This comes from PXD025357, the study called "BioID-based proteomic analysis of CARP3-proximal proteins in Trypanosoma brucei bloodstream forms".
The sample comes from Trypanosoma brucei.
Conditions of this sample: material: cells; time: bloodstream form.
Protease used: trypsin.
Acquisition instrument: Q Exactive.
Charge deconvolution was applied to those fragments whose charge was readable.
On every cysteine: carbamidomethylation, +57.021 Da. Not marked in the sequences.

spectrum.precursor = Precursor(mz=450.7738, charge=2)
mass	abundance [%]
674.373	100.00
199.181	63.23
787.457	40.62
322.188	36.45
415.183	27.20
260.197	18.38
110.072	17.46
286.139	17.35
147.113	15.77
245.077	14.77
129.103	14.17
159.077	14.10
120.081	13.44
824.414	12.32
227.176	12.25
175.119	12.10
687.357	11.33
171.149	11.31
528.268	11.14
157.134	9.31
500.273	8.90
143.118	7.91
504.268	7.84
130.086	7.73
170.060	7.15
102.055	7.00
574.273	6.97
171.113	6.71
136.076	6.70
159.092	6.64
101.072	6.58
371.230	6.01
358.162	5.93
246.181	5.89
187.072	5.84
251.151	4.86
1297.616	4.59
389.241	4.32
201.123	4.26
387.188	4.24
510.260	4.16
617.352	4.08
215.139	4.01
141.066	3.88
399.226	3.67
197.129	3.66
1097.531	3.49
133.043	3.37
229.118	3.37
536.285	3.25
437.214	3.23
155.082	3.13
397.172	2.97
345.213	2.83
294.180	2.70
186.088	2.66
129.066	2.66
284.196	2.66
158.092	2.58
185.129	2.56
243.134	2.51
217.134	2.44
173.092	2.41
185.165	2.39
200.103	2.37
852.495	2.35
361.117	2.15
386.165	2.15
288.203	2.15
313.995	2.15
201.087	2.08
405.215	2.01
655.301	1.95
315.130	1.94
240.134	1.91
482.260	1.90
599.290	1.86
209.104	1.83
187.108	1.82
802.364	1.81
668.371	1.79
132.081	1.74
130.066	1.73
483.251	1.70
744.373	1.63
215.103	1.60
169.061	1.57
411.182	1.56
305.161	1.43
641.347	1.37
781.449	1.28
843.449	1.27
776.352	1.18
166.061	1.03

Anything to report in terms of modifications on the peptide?
The answer is no.

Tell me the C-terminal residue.
The residue is lysine (K).

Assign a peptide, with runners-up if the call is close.
ILGLDEIK
Certainty: 0.99

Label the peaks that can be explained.
147.113 is y1, 260.197 is y2, 389.241 is y3, 504.268 is y4, 617.352 is y5, 674.373 is y6, 787.457 is y7, 227.176 is b2, 284.196 is b3, 641.347 is b6, 129.103 is y1-H2O, 130.086 is y1-NH3, 371.230 is y3-H2O, 199.181 is a2, 286.139 is internal GLD, 358.162 is internal LDE, 399.226 is internal LGLD, 415.183 is internal GLDE, 102.055 is immonium E

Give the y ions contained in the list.
y1, y2, y3, y4, y5, y6 and y7.

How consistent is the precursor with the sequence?
Theoretical m/z 450.7737; mass error +0.3 ppm.

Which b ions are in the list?
b2, b3 and b6.